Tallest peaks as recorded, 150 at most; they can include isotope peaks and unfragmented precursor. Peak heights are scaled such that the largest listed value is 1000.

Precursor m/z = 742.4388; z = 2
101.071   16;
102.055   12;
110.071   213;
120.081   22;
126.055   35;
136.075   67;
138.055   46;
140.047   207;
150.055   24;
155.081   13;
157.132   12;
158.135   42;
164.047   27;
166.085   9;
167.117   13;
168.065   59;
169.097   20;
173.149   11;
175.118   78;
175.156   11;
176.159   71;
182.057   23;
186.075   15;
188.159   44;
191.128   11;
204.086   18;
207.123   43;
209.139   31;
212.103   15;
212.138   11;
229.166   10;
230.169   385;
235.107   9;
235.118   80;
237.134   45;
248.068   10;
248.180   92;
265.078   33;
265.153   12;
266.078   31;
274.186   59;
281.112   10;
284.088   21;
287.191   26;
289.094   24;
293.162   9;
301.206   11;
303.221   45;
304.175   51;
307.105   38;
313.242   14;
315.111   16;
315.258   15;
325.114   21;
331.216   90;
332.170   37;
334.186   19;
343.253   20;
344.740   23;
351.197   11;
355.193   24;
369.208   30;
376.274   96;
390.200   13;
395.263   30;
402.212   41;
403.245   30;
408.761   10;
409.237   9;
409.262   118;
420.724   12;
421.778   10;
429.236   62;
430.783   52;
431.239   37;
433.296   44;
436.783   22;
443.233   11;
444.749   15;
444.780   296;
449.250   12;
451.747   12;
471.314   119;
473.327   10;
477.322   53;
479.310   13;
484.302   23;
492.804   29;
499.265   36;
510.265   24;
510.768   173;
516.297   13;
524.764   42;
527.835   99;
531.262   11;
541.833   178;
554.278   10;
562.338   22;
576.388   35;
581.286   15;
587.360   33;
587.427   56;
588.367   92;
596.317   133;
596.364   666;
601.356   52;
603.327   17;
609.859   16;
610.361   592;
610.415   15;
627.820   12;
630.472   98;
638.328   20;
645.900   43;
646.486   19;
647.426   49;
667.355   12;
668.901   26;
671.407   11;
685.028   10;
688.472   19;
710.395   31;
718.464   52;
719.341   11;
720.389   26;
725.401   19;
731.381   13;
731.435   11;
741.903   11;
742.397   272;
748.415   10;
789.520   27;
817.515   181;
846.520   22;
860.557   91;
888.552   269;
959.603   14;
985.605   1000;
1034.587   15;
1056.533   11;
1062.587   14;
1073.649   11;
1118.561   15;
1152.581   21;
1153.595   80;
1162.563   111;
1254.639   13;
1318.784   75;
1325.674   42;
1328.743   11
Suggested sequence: (+229.16)-K(+229.16)TEAPPHVF [confident, 99%]
Mods: a TMT 6/10/11-plex tag on the N-terminus and a TMT 6/10/11-plex tag on K1 | Chemical formula: C64[13C]8H112N14[15N]2O17 | Mass error: +2.0 ppm | Intensity explained: 46% | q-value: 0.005 | Measured neutral mass: 1482.863 Da | Termini: one end was not made by the enzyme | Residues the ladder does not order: none
Explained peaks:
166.085 y1
265.153 y2
402.212 y3
499.265 y4
596.317 y5
667.355 y6
587.427 b1
688.472 b2
817.515 b3
888.552 b4
444.780 b4^2
985.605 b5
541.833 b6^2
610.361 b7^2
1318.784 b8
484.302 b5-H2O^2
601.356 b7-H2O^2
789.520 a3
860.557 a4
169.097 int(AP)
207.123 int(PH-CO)
209.139 int(HV-CO)
235.118 int(PH)
237.134 int(HV)
332.170 int(PPH)
334.186 int(PHV)
431.239 int(PPHV)
102.055 immonium E
110.071 immonium H
120.081 immonium F
230.169 whole tag

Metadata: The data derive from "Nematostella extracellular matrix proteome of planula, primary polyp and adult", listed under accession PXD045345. Sample species: Nematostella vectensis. Experimental condition: material: decellularized mesoglea (extracellular matrix). Enzyme: trypsin. Mass spectrometer: Q Exactive.